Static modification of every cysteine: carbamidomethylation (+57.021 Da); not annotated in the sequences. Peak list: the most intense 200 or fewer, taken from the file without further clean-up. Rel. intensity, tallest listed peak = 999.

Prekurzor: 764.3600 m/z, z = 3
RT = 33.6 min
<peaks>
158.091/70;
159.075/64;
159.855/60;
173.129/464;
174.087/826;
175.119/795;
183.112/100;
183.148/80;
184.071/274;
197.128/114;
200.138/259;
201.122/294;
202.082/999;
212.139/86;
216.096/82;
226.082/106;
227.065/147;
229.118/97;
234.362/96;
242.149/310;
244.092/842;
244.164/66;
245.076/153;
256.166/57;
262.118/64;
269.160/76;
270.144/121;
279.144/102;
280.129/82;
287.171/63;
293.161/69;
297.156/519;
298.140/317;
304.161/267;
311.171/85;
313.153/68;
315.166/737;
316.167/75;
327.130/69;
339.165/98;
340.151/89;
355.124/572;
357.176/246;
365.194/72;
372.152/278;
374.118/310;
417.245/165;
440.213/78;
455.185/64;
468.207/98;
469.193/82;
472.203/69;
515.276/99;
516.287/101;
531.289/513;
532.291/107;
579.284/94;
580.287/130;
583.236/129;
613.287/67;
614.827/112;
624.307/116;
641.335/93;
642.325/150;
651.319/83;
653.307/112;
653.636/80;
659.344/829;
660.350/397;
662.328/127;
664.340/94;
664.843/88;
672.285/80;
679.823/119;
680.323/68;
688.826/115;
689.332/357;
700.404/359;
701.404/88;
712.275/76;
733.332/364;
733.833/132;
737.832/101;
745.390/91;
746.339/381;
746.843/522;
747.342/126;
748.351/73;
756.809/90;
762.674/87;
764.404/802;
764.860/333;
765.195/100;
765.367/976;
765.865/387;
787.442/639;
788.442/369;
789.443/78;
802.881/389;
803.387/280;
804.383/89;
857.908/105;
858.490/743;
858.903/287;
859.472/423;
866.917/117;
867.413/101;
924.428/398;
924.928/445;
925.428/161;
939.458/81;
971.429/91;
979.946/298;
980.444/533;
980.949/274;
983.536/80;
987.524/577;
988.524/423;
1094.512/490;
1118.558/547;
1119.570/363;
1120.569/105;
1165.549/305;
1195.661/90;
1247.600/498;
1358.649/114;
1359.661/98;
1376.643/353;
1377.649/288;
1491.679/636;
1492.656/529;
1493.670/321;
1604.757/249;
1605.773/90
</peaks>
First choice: NSLQDQLDEEMEAKQNLER via the M+1 peak
Confidence: probable
Runners-up: nothing close
Calculated mass: 2289.0543 Da | Bond coverage: 16 of 18 | Neutral mass: 2290.058 Da (M+1 peak) | Order not fixed by the main ion series: N1-S2, E12-A13
Ions assigned: 158.091 [y_1-NH3] | 173.129 [int. SL-CO] | 174.087 [a_2] | 175.119 [y_1] | 183.112 [int. SL-H2O] | 184.071 [b_2-H2O] | 200.138 [int. AK] | 201.122 [int. SL] | 202.082 [b_2] | 216.096 [int. QD-CO] | 227.065 [int. DE-H2O] | 229.118 [int. LD] | 242.149 [int. LQ] | 244.092 [int. QD] | 245.076 [int. DE] | 287.171 [a_3] | 297.156 [b_3-H2O] | 298.140 [b_3-NH3] | 304.161 [y_2] | 315.166 [b_3] | 316.167 [b_3 M+1] | 357.176 [int. LQD] | 372.152 [int. QDQ] | 374.118 [int. DEE] | 417.245 [y_3] | 472.203 [int. DQLD] | 531.289 [y_4] | 532.291 [y_4 M+1] | 624.307 [y_10^2+] | 641.335 [y_5-H2O] | 642.325 [y_5-NH3] | 659.344 [y_5] | 660.350 [y_5 M+1] | 679.823 [y_11-H2O^2+] | 680.323 [y_11-H2O^2+ M+1] | 688.826 [y_11^2+] | 689.332 [y_11^2+ M+1] | 737.832 [y_12-NH3^2+] | 746.339 [y_12^2+] | 746.843 [y_12^2+ M+1] | 747.342 [y_12^2+ M+2] | 787.442 [y_6] | 788.442 [y_6 M+1] | 789.443 [y_6 M+2] | 802.881 [y_13^2+] | 803.387 [y_13^2+ M+1] | 857.908 [y_14-H2O^2+] | 866.917 [y_14^2+] | 867.413 [y_14^2+ M+1] | 924.428 [y_15^2+] | 924.928 [y_15^2+ M+1] | 925.428 [y_15^2+ M+2] | 979.946 [y_16-NH3^2+] | 980.444 [y_16-NH3^2+ M+1] | 980.949 [y_16-NH3^2+ M+2] | 987.524 [y_8] | 988.524 [y_8 M+1] | 1118.558 [y_9] | 1119.570 [y_9 M+1] | 1120.569 [y_9 M+2] | 1247.600 [y_10] | 1358.649 [y_11-H2O] | 1359.661 [y_11-H2O M+1] | 1376.643 [y_11] | 1377.649 [y_11 M+1] | 1491.679 [y_12] | 1604.757 [y_13] | 1605.773 [y_13 M+1]

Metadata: The sample analysed here came from Homo sapiens. Experimental condition: material: lung tissue; clinical group: adjacent non-tumor lung; method: label-free LC-MS/MS, Q Exactive, basic reversed-phase fractionation; fraction: bRPLC fraction 01. Protease for the digest: trypsin. Fragmentation was carried out by HCD.